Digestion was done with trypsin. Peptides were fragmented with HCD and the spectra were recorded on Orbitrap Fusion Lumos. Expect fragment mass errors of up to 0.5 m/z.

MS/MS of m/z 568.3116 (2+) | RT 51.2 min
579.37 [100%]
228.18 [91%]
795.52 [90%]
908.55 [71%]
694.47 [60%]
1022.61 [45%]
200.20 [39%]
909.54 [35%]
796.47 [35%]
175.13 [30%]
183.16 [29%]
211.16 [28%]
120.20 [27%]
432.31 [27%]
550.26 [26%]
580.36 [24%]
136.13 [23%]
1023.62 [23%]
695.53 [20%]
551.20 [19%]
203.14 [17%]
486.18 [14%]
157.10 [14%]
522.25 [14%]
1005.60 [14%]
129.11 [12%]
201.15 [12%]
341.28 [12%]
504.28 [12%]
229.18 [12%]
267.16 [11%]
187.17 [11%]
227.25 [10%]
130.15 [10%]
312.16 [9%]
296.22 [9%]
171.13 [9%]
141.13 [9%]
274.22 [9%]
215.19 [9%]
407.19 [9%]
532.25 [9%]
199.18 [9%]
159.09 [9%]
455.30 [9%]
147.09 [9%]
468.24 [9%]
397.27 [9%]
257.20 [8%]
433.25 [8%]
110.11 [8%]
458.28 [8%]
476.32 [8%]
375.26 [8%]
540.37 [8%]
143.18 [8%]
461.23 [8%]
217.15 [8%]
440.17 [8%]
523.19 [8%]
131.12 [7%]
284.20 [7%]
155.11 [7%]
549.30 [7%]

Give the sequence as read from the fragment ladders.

The precursor sits at m/z 568.3116 with charge 2+, so the neutral mass is 1134.609 Da.

y ladder, read from the C-terminal end, beginning with water plus a proton (19.018):
y1 175.13: +156.11 = R
y2 274.22: +99.09 = V
y3 375.26: +101.04 = T
y4 432.31: +57.05 = G
y5 579.37: +147.06 = F
y6 694.47: +115.10 = D
y7 795.52: +101.05 = T
y8 908.55: +113.03 = L/I
y9 1022.61: +114.06 = N
Delta mass, final y ion to intact peptide (MH+): 113.01 = L/I

b ladder from the N-terminus, baseline proton = 1.007:
b2 228.18: +227.17 = a gap that may be A + R, or K/Q + V, or L/I + N (this step gives no order)
b3 341.28: +113.10 = L/I

The sequence assigned to this spectrum is INLTDFGTVR, and its computed mass is 1134.603 Da. These steps cannot tell L from I.

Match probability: 99%
Fragment assignments:
mz,ion
579.37,y5
228.18,b2
795.52,y7
908.55,y8
694.47,y6
1022.61,y9
200.20,a2
909.54,y8 13C
796.47,y7 13C
175.13,y1
211.16,b2-NH3
120.20,imm F
432.31,y4
580.36,y5 13C
1023.62,y9 13C
695.53,y6 13C
157.10,y1-H2O
1005.60,y9-NH3
341.28,b3
274.22,y2
257.20,y2-NH3
433.25,y4 13C
375.26,y3
540.37,b5-NH3